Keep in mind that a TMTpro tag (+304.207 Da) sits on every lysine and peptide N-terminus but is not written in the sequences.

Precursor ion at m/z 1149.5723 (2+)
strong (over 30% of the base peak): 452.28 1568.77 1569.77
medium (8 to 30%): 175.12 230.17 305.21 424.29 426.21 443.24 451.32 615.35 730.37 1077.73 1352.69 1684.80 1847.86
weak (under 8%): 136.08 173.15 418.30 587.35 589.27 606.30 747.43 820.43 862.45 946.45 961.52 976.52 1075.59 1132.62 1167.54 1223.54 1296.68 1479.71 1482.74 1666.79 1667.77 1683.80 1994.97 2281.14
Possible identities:
  FYN[Deamidated]SEGYGVGVTLYPNGR (very strong)
Mods: deamidation on N3
Calculated mass: 2297.1289 Da
Share of listed intensity explained: 54%
Backbone bonds with an ion: 11 of 17
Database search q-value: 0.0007
Source protein: Meprin A subunit alpha (Mep1a, P28825)
Protein positions: 458-475
Protein's organism: Mus musculus
Precursor neutral mass: 2297.130 Da
Assigned peaks:
136.08  imm(Y)
175.12  y1
305.21  whole tag
424.29  a1
426.21  y4-NH3
443.24  y4
452.28  b1
587.35  a2
589.27  y5-NH3
606.30  y5
615.35  b2
730.37  b3
820.43  y7
946.45  b5
976.52  y9
1075.59  y10
1132.62  y11
1223.54  b8
1352.69  y13
1568.77  y15
1683.80  y16

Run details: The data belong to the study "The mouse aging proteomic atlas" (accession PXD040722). Organism(s): Mus musculus. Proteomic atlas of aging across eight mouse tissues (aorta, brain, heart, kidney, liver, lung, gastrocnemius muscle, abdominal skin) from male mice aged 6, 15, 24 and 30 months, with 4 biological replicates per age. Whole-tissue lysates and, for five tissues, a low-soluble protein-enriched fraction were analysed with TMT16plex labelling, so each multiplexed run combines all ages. Sample details: strain: C57BL/6J; genotype: wild type; mixed in run: ages 6, 15, 24 and 30 months. Digest: trypsin. Which instrument? Orbitrap Fusion Lumos.